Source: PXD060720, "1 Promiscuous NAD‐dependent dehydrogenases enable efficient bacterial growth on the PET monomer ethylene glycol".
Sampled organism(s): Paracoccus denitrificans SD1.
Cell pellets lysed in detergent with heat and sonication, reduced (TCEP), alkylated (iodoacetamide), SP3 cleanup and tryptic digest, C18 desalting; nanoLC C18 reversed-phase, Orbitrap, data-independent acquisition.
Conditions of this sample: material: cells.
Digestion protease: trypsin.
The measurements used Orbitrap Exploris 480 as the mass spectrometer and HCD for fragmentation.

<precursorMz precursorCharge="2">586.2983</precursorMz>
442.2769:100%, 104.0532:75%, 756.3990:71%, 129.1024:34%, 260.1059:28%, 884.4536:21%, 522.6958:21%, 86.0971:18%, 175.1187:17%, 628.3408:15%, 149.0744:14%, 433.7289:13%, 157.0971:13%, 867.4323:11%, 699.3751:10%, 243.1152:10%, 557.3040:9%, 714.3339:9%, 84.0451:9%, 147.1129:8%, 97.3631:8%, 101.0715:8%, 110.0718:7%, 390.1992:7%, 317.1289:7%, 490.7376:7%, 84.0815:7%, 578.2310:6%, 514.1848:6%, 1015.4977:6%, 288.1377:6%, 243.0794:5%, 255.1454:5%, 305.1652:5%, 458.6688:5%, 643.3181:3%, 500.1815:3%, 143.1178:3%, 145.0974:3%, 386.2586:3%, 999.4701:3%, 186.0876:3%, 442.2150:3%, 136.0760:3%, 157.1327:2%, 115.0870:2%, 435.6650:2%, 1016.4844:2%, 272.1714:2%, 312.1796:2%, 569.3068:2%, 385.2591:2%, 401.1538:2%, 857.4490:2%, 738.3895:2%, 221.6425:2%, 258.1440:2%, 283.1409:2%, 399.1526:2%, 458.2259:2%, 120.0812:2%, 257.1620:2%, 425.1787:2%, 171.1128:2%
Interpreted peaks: 84.0451 imm. Q-NH3 | 101.0715 imm. Q | 104.0532 imm. M | 129.1024 a2 | 143.1178 internal AV-CO | 157.0971 b2 | 171.1128 internal AV | 175.1187 y1 | 186.0876 internal QG | 257.1620 y2-NH3 | 260.1059 internal MQ | 288.1377 b3 | 317.1289 internal MQG | 433.7289 y9-H2O^2+ | 442.2769 y4 | 557.3040 y5 | 628.3408 y6 | 699.3751 y7 | 738.3895 y8-H2O | 756.3990 y8 | 867.4323 y9-NH3 | 884.4536 y9 | 1015.4977 y10
Leading candidate: GVMQGAADPAVR [near certain]
Elemental formula: C48H82N16O16S; Precursor mass error: +0.4 ppm; Matched intensity: 70%; Cleavages seen: 8 of 11; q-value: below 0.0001